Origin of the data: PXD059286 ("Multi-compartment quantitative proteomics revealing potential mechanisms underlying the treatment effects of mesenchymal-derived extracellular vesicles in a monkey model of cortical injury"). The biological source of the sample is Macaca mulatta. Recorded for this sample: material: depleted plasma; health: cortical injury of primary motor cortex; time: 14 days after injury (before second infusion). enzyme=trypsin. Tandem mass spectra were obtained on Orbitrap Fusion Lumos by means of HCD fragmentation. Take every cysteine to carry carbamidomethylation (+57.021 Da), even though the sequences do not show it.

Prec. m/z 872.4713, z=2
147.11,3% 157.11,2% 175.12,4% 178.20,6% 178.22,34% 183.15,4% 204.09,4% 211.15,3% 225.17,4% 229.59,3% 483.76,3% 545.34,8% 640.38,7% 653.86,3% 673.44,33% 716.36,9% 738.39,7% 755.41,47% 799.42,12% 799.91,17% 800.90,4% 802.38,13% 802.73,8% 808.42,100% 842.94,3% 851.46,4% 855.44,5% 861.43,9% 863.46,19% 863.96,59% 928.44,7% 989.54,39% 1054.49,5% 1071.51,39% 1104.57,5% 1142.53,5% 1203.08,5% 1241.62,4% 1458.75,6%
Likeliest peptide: RIQIEDGSGDAVLSRK, strong, 90%
Chemical formula: C72H126N24O26
Precursor mass error: +0.3 ppm
Observed mass: 1742.928 Da
Ions assigned:
147.11,3% [y1] 157.11,2% [?] 175.12,4% [?] 178.20,6% [?] 178.22,34% [?] 183.15,4% [?] 204.09,4% [?] 211.15,3% [?] 225.17,4% [?] 229.59,3% [?] 483.76,3% [?] 545.34,8% [?] 640.38,7% [b5] 653.86,3% [?] 673.44,33% [y6] 716.36,9% [?] 738.39,7% [b6-NH3] 755.41,47% [b6] 799.42,12% [b15 2+] 799.91,17% [?] 800.90,4% [?] 802.38,13% [?] 802.73,8% [?] 808.42,100% [?] 842.94,3% [?] 851.46,4% [?] 855.44,5% [?] 861.43,9% [?] 863.46,19% [parent-H2O 2+] 863.96,59% [parent-NH3 2+] 928.44,7% [?] 989.54,39% [y10] 1054.49,5% [b10-NH3] 1071.51,39% [b10] 1104.57,5% [y11] 1142.53,5% [b11] 1203.08,5% [?] 1241.62,4% [b12] 1458.75,6% [?]